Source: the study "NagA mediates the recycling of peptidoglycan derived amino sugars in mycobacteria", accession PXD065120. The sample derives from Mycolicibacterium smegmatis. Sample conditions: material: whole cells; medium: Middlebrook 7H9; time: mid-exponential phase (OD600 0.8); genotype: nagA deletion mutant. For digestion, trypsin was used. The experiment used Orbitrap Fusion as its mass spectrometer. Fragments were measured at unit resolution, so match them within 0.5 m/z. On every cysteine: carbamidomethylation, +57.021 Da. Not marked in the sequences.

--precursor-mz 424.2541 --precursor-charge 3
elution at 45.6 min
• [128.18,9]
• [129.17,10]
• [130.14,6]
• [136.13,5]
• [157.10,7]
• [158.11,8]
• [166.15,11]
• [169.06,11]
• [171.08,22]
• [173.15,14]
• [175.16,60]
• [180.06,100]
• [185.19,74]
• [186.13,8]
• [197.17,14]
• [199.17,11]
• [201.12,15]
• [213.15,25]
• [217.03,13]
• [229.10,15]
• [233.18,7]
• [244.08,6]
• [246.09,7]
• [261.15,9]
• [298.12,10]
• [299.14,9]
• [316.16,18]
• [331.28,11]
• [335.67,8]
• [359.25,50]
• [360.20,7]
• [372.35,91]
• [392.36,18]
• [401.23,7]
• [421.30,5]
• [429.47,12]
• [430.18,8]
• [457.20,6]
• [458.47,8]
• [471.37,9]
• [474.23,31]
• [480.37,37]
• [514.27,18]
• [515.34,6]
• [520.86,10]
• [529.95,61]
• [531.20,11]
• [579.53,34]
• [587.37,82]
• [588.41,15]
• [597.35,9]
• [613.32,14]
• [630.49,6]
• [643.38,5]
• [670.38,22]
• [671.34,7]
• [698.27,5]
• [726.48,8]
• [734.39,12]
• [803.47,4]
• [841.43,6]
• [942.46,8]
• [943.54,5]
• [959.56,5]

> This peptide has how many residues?
Number of residues: 11.

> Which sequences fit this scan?
IVVTDLVAERR, probability 0.99

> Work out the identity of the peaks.
y1-NH3 = 158.11 | y2(2+) = 166.15 | y1 = 175.16 | a2 = 185.19 | b2 = 213.15 | y5(2+) = 316.16 | y2 = 331.28 | y6(2+) = 372.35 | y8(2+) = 480.37 | y4-NH3 = 514.27 | y4-NH3 M+1 = 515.34 | y9-H2O(2+) = 520.86 | y9(2+) = 529.95 | y10(2+) = 579.53 | y5 = 630.49 | y7-NH3 = 841.43 | y8 = 959.56

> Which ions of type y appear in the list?
y1, y2, y5, y6, y8, y9 and y10.

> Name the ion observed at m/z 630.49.
Peak at m/z 630.49, assigned y5: the last 5 residues (VAERR), charge 1+.